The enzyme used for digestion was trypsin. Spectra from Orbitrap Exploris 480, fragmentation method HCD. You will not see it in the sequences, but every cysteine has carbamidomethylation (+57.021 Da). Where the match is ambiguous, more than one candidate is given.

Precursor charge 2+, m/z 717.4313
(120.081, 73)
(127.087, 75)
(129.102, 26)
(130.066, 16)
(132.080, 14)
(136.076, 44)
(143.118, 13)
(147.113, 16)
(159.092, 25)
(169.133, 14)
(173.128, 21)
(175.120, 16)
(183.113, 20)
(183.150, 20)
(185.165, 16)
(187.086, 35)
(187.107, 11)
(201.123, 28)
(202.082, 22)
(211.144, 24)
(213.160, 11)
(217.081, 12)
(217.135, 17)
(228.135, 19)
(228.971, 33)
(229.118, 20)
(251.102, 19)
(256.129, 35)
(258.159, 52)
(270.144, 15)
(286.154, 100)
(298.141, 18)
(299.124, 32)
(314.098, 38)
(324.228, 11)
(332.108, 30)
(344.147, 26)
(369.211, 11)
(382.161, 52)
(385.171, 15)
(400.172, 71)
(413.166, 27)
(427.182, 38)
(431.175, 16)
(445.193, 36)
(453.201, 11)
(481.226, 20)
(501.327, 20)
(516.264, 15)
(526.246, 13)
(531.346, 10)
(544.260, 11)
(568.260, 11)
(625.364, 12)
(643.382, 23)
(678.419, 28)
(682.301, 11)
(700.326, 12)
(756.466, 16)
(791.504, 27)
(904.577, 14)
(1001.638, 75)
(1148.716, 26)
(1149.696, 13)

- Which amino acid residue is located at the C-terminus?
  K, lysine.

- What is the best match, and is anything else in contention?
  * VWFPLLFTALVK (confident)

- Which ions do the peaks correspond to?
  147.113 y_1+ +K | 531.346 y_5+ | 678.419 y_6+ +F | 791.504 y_7+ +L | 904.577 y_8+ +L | 1001.638 y_9+ +P | 501.327 y_9++ | 1148.716 y_10+ +F | 286.154 b_2+ +VW | 129.102 y_1-H2O+ | 258.159 a_2+ | 324.228 PLL internal | 643.382 PLLFTA internal | 120.081 imm. F | 159.092 imm. W

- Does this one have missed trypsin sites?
  The peptide contains none.

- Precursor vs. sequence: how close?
  The calculated m/z comes out at 717.4314, for an error of -0.1 ppm.

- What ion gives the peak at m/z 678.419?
  The peak at m/z 678.419 belongs to y_6+, i.e. the last 6 residues (FTALVK), charge 1+.